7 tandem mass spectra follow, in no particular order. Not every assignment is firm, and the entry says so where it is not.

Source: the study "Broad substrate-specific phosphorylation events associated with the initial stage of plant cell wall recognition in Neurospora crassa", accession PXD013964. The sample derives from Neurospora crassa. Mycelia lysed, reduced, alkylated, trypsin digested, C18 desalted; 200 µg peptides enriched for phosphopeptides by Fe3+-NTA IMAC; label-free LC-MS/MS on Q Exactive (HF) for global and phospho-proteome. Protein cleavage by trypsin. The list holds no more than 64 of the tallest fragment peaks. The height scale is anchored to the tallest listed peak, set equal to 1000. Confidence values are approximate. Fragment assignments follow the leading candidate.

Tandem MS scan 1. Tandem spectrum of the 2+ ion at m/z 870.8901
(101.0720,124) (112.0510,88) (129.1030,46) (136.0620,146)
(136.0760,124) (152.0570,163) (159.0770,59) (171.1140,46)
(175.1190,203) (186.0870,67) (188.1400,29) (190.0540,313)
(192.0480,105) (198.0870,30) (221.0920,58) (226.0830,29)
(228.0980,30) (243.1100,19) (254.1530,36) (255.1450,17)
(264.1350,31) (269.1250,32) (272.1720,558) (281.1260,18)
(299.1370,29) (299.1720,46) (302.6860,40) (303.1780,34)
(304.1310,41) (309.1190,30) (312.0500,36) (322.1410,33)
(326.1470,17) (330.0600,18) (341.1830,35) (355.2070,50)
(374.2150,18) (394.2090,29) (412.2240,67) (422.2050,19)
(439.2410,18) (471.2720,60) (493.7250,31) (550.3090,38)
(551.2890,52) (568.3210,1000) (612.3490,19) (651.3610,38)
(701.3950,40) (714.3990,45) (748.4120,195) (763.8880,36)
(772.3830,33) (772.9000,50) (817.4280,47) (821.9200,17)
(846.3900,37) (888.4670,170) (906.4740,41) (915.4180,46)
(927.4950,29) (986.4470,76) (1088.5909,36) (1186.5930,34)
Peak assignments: 175.1190 = y1 +R | 303.1780 = y2 +Q | 374.2150 = y3 +A | 471.2720 = y4 +P | 568.3210 = y5 +P | 846.3900 = y7 +PT[Phospho] | 171.1140 = b2 +LG | 299.1720 = b3 +Q | 551.2890 = y5-NH3 | 651.3610 = y6-H3PO4 | 748.4120 = y7-H3PO4 | 915.4180 = y8-H3PO4 | 986.4470 = y9-H3PO4 | 493.7250 = y9-H3PO4²⁺ | 243.1100 = internal GQG | 394.2090 = internal PPAQ | 101.0720 = immonium Q
Putative IDs:
* LGQGTSIAS[Phospho]PT[Phospho]PPAQR - probable
* LGQGTS[Phospho]IASPT[Phospho]PPAQR - unlikely
The peaks do not settle the modification site.

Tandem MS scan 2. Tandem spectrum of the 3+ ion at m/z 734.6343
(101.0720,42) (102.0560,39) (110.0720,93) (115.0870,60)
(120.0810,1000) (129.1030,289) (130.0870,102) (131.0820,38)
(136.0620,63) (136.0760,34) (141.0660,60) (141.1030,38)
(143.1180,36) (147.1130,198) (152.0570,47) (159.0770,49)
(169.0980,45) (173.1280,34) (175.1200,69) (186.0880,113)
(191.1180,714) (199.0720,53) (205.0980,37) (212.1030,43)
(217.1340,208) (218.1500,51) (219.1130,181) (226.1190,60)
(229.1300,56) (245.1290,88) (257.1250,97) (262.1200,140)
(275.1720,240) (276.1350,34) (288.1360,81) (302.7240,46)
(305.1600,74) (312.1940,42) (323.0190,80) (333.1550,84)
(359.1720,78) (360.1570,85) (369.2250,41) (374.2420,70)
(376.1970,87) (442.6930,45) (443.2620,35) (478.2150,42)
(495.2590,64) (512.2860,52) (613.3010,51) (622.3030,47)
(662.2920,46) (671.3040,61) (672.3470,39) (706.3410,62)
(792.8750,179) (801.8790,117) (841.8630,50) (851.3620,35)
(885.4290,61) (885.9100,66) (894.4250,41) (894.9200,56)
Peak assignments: 147.1130 = y1 +K | 218.1500 = y2 +A | 275.1720 = y3 +G | 374.2420 = y4 +V | 219.1130 = b2 +AF | 276.1350 = b3 +G | 333.1550 = b4 +G | 129.1030 = y1-H2O | 130.0870 = y1-NH3 | 443.2620 = y5-H3PO4 | 262.1200 = y5-H2O²⁺ | 191.1180 = a2 | 305.1600 = a4 | 141.1030 = internal AP-CO | 169.0980 = internal AP | 186.0880 = internal GGA | 205.0980 = internal FG | 217.1340 = internal PF-CO | 226.1190 = internal GAP | 245.1290 = internal PF | 360.1570 = internal PFD | 101.0720 = immonium Q | 120.0810 = immonium F
Putative IDs:
* AFGGAPFDGSDRSQT[Phospho]SS[Phospho]VGAK - unlikely
* AFGGAPFDGSDRSQTS[Phospho]S[Phospho]VGAK - unlikely
* AFGGAPFDGSDRS[Phospho]QTSS[Phospho]VGAK - unlikely
* AFGGAPFDGS[Phospho]DRSQTSS[Phospho]VGAK - unlikely
The peaks do not settle the modification site.

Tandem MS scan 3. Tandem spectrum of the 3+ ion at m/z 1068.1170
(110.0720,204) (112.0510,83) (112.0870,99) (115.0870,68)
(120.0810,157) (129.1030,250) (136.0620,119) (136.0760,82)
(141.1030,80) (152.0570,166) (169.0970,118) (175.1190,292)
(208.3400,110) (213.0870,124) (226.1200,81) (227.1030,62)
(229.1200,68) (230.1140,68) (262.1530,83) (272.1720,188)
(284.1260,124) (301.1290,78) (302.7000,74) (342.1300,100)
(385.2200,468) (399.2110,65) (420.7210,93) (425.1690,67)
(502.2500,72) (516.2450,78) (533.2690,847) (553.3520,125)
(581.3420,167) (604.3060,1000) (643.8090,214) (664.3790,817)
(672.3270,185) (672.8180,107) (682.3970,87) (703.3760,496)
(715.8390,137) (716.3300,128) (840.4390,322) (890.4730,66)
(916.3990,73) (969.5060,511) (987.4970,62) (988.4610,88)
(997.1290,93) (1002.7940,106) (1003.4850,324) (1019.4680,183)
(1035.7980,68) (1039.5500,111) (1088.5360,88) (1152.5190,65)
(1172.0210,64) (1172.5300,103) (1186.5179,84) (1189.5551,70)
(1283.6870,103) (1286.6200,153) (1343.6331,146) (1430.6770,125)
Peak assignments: 175.1190 = y1 +R | 262.1530 = y2 +S | 533.2690 = y5 +PSS | 604.3060 = y6 +A | 703.3760 = y7 +V | 840.4390 = y8 +H | 420.7210 = y8²⁺ | 1003.4850 = y9 +Y | 502.2500 = y9²⁺ | 1189.5551 = y11 +GE | 1286.6200 = y12 +P | 643.8090 = y12²⁺ | 1343.6331 = y13 +G | 672.3270 = y13²⁺ | 1430.6770 = y14 +S | 715.8390 = y14²⁺ | 229.1200 = b2 +VE | 385.2200 = b3 +R | 581.3420 = b5 +PV | 988.4610 = b8 +T[Phospho]PE | 516.2450 = y5-NH3 | 1172.5300 = y11-NH3 | 1172.0210 = y22-H3PO4²⁺ | 664.3790 = b6-H3PO4 | 890.4730 = b8-H3PO4 | 1186.5179 = b10-H3PO4 | 141.1030 = internal AP-CO | 169.0970 = internal AP | 213.0870 = internal PD | 227.1030 = internal PE | 284.1260 = internal PGE | 301.1290 = internal YH | 342.1300 = internal EPD | 110.0720 = immonium H | 112.0870 = immonium R-NH3 | 120.0810 = immonium F | 136.0760 = immonium Y
Putative IDs:
* VERPVT[Phospho]PES[Phospho]EPDEFSGPGEYHVAPSSSR - confident

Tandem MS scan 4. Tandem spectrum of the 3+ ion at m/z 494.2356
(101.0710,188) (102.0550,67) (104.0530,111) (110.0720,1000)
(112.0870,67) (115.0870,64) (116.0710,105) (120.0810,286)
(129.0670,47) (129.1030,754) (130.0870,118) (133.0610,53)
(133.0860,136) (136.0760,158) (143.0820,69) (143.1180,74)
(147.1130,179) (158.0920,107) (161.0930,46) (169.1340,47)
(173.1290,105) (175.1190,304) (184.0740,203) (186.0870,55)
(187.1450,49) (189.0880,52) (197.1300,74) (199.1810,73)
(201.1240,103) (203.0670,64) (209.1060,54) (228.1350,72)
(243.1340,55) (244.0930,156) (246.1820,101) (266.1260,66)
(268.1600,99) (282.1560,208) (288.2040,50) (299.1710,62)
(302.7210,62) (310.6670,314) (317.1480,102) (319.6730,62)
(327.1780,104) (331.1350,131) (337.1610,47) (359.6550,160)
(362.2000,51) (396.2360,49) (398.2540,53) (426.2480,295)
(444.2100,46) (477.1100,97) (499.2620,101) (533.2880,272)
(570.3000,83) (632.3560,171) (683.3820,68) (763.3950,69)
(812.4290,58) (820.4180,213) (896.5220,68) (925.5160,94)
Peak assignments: 175.1190 = y1 +R | 288.2040 = y2 +I | 533.2880 = y5 +GMG | 632.3560 = y6 +V | 763.3950 = y7 +M | 820.4180 = y8 +G | 359.6550 = b6²⁺ | 158.0920 = y1-NH3 | 570.3000 = y11-H3PO4²⁺ | 327.1780 = b3-H3PO4 | 426.2480 = b4-H3PO4 | 282.1560 = b5-H3PO4²⁺ | 310.6670 = b6-H3PO4²⁺ | 104.0530 = immonium M | 110.0720 = immonium H | 112.0870 = immonium R-NH3
Putative IDs:
* RST[Phospho]VHGMVGMGIR - possible
* RS[Phospho]TVHGMVGMGIR - possible
The peaks do not settle the modification site.

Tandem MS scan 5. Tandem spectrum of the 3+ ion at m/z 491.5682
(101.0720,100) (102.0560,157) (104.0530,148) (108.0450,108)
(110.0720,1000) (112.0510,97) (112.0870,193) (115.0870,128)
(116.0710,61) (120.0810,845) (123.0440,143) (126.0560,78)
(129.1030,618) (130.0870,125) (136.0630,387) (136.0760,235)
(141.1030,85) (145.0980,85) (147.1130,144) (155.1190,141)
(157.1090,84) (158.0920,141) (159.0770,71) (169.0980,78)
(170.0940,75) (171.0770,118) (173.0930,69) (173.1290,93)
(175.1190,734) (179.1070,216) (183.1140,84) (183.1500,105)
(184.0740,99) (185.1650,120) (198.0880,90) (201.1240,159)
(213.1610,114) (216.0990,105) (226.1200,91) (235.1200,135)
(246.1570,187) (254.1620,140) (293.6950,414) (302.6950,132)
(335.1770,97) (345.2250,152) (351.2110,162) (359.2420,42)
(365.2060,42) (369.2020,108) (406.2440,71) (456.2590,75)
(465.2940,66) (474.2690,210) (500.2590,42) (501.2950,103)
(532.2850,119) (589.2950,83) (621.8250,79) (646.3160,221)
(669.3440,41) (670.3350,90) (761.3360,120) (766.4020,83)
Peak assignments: 175.1190 = y1 +R | 246.1570 = y2 +A | 345.2250 = y3 +V | 474.2690 = y4 +E | 589.2950 = y5 +D | 646.3160 = y6 +G | 761.3360 = y7 +D | 157.1090 = y1-H2O | 158.0920 = y1-NH3 | 456.2590 = y4-H2O | 501.2950 = b4-H3PO4 | 365.2060 = b6-H3PO4²⁺ | 102.0560 = immonium E | 112.0870 = immonium R-NH3 | 120.0810 = immonium F
Putative IDs:
* RKFS[Phospho]LDGDEVAR - confident

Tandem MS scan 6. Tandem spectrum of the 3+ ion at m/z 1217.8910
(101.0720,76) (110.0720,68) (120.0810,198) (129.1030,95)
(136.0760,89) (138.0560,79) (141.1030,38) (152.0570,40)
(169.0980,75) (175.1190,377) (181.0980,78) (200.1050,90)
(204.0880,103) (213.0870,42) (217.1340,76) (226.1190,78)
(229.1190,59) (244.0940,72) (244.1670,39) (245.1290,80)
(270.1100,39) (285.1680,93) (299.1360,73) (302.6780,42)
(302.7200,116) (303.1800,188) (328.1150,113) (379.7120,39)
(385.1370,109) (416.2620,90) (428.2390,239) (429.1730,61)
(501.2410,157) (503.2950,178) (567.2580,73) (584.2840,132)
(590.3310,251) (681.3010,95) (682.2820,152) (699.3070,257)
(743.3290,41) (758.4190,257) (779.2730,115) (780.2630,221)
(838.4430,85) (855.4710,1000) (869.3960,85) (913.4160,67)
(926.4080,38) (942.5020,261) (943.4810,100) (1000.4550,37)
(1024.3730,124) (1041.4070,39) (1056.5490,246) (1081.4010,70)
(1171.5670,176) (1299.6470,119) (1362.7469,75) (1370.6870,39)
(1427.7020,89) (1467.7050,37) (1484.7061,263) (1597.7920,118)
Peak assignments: 175.1190 = y1 +R | 303.1800 = y2 +Q | 416.2620 = y3 +L | 503.2950 = y4 +S | 590.3310 = y5 +S | 758.4190 = y7 +PA | 379.7120 = y7²⁺ | 855.4710 = y8 +P | 428.2390 = y8²⁺ | 942.5020 = y9 +S | 1056.5490 = y10 +N | 1171.5670 = y11 +D | 1299.6470 = y12 +Q | 1370.6870 = y13 +A | 1427.7020 = y14 +G | 1484.7061 = y15 +G | 1597.7920 = y16 +L | 285.1680 = b2 +QR | 501.2410 = b4 +TD | 1041.4070 = b8 | 838.4430 = y8-NH3 | 1467.7050 = y15-NH3 | 584.2840 = b5-H3PO4 | 699.3070 = b6-H3PO4 | 779.2730 = b6-H2O | 780.2630 = b6-NH3 | 1024.3730 = b8-NH3 | 1000.4550 = b9-H3PO4 | 1081.4010 = b9-NH3 | 101.0720 = a1 | 141.1030 = internal PA-CO | 169.0980 = internal PA | 200.1050 = internal AQ | 213.0870 = internal DP | 217.1340 = internal PF-CO | 244.0940 = internal QD | 245.1290 = internal PF | 270.1100 = internal GPD | 299.1360 = internal NSP | 328.1150 = internal PDD | 385.1370 = internal GPDD | 429.1730 = internal AQDN | 120.0810 = immonium F
Putative IDs:
* QRTDT[Phospho]DPFGPDDSLTGSAILGGAQDNSPPASSLQR - possible
* QRT[Phospho]DTDPFGPDDSLTGSAILGGAQDNSPPASSLQR - possible
The peaks do not settle the modification site.

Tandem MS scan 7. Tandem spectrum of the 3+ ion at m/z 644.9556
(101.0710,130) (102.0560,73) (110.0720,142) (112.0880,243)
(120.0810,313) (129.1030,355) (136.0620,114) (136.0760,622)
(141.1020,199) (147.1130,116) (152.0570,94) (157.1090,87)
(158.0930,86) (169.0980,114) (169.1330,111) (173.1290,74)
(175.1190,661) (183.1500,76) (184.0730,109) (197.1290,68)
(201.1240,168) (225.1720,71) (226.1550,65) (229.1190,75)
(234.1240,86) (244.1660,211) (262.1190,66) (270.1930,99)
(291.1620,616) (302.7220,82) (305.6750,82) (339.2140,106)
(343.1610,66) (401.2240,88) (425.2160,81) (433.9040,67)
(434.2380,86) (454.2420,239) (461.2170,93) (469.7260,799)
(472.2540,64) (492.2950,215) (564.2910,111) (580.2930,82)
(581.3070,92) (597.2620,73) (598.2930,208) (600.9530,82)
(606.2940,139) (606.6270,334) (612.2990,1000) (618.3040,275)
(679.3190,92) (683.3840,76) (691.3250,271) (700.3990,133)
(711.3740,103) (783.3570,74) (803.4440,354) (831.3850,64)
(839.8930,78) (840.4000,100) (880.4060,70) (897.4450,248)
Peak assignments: 175.1190 = y1 +R | 291.1620 = y4²⁺ +YSR | 469.7260 = y7²⁺ +NQD | 691.3250 = y12²⁺ | 270.1930 = b2 +RL | 157.1090 = y1-H2O | 158.0930 = y1-NH3 | 401.2240 = y3-NH3 | 564.2910 = y4-NH3 | 679.3190 = y5-NH3 | 461.2170 = y7-NH3²⁺ | 783.3570 = y14-H3PO4²⁺ | 839.8930 = y15-H3PO4²⁺ | 339.2140 = b3-H3PO4 | 454.2420 = b4-H3PO4 | 598.2930 = b6-H3PO4 | 711.3740 = b7-H3PO4 | 897.4450 = b9-H3PO4 | 612.2990 = parent-H3PO4³⁺ | 173.1290 = internal SI-CO | 201.1240 = internal SI | 101.0710 = immonium Q | 112.0880 = immonium R-NH3 | 136.0760 = immonium Y | 840.4000 = y15-H3PO4²⁺ 13C
Putative IDs:
* RLS[Phospho]DGSIADNQDYSRR - probable